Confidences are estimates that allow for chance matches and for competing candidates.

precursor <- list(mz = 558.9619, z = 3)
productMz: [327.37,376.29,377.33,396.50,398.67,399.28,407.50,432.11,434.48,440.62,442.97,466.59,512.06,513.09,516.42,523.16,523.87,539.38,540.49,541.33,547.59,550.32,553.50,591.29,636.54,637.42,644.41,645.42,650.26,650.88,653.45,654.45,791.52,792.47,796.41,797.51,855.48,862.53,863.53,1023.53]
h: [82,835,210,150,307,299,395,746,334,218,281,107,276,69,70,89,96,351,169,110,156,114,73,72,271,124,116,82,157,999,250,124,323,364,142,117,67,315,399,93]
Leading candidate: [TMT6plex]-WDLFAC[Carbamidomethyl]NYK[TMT6plex]
Confidence: almost certain
Next best: none
Cleavages seen: 6 of 8 | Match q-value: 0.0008 | From protein: Cohesin subunit SA-2 (STAG2, Q8N3U4) | Position in protein: 706-714 | Measured neutral mass: 1673.864 Da
Peak labels: 327.37 -> y3^2+; 376.29 -> y1; 377.33 -> y1 iso1; 396.50 -> b4^2+; 407.50 -> y4^2+; 432.11 -> b5^2+; 442.97 -> y5^2+; 512.06 -> b6^2+; 516.42 -> y6^2+; 539.38 -> y2; 540.49 -> y2 iso1; 644.41 -> b3; 650.26 -> b8^2+; 653.45 -> y3; 654.45 -> y3 iso1; 791.52 -> b4; 796.41 -> y4-NH3; 862.53 -> b5

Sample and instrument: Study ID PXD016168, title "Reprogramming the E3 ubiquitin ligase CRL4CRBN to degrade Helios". The material is from Homo sapiens. Sample conditions: run type: fraction series; strain: Jurkat; material: cells; health: T-cell acute lymphoblastic leukemia cell line; time: 4 hours; tmt channels: vehicle (DMSO) x3, ALV1 1 µM, ALV2 1 µM; fraction: 13. Peptides were generated by digestion with trypsin. Instrument used: Orbitrap Fusion Lumos. Fragmentation used: CID. Low-resolution MS/MS; allow 0.5 m/z on fragment masses.